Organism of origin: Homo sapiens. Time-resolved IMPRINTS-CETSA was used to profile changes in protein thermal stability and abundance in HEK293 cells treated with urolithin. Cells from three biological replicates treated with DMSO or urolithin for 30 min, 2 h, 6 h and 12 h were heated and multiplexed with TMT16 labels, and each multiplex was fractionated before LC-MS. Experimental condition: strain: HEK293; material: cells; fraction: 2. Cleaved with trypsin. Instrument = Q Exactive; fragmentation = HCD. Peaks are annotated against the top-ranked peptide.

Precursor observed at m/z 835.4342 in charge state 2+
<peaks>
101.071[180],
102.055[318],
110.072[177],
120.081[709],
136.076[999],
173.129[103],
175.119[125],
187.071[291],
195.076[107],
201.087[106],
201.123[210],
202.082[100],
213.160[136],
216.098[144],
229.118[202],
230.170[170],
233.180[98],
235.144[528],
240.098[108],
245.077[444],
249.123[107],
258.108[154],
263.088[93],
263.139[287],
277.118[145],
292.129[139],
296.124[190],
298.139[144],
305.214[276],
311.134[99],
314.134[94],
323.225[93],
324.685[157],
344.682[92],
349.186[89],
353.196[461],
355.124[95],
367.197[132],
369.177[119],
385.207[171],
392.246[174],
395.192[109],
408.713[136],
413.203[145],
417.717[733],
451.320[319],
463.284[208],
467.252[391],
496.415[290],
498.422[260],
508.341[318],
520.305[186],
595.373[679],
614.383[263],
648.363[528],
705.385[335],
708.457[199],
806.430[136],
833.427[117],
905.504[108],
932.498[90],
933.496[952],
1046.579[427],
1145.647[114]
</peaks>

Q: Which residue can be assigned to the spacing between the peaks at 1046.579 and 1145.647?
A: The residue matching the gap of 99.068 is valine (V), residue mass 99.068.

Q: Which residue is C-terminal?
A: Aspartate, D.

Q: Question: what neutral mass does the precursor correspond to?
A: 1668.854 Da, obtained as 2 × (m/z − 1.00728).

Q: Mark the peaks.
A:
- 101.071: immonium Q
- 102.055: immonium E
- 136.076: immonium Y
- 245.077: y2-H2O
- 263.088: y2
- 305.214: tag ion
- 392.246: b1
- 463.284: b2
- 520.305: b3
- 648.363: b4
- 705.385: b5
- 905.504: a7
- 933.496: b7
- 1046.579: b8
- 1145.647: b9

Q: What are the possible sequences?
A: (+304.21)-SAGQGEVLVYVED
Chance of being right: 0.99